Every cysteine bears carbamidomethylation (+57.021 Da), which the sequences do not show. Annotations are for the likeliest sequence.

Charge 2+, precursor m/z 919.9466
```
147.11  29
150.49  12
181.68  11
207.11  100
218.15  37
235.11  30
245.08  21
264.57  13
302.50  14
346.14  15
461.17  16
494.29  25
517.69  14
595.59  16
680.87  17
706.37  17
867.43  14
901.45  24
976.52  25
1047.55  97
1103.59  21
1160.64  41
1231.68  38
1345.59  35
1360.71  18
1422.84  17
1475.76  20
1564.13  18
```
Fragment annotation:
147.11,y1
218.15,y2
494.29,y4
706.37,y6
976.52,y8
1047.55,y9
1160.64,y10
1231.68,y11
1360.71,y12
680.87,y12++
1475.76,y13
235.11,b2
1345.59,b12
867.43,y15-H2O++
346.14,b3-H2O
461.17,b4-H2O
207.11,a2
245.08,int ED
Peptide: SFEDEAIANRPDYLAK (99%)
Elemental formula: C81H123N21O28
Precursor error: -3.3 ppm
Intensity explained: 79%
Bonds covered: 11 of 15
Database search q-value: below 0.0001
Protein match: Outer membrane efflux protein (Fjoh_2733, A5FGB1)
Protein positions: 235-250
Taxon: Flavobacterium johnsoniae
Observed mass: 1837.879 Da
Stretches of unproven order: S1-F2, N9-R10, P11-D12, Y13-L14

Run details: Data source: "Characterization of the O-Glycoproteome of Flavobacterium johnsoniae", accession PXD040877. Species of origin: Flavobacterium johnsoniae UW101. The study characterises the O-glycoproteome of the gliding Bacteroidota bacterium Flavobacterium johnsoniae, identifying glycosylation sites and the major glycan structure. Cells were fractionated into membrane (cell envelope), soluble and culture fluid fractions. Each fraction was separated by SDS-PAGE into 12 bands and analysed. Sample conditions: strain: UW101; extract: SDS-PAGE gel bands, trypsin digest. The protease here was trypsin. Recorded on Orbitrap Fusion Lumos.